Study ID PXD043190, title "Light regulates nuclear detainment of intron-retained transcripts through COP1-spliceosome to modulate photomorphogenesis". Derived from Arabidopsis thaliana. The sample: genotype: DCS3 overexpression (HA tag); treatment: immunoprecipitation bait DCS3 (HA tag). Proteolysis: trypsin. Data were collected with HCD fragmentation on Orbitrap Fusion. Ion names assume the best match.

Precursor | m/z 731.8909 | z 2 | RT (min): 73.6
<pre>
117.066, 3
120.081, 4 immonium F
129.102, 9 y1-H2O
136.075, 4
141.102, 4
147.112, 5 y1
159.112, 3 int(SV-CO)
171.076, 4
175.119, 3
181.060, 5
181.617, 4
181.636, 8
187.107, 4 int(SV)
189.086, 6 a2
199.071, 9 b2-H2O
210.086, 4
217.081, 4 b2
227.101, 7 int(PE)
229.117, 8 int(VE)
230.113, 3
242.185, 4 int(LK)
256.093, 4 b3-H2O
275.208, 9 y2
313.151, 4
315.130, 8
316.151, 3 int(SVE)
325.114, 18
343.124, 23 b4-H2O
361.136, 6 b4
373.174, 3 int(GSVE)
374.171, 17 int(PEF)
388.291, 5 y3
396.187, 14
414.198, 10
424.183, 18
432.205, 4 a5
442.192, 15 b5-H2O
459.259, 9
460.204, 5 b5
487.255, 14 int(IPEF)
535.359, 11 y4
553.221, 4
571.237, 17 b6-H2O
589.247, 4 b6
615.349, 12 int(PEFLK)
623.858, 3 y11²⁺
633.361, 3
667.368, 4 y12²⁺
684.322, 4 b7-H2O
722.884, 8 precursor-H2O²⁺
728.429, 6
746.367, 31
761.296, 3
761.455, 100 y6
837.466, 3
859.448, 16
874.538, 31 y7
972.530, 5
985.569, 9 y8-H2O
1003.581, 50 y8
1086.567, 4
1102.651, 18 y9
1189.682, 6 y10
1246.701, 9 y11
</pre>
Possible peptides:
- ESGSVEIPEFLKK [confident, 99%]
Precursor mass error: -2.9 ppm
Matched intensity: 70%
Backbone bonds with an ion: 11 of 12
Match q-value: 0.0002
Precursor neutral mass: 1461.767 Da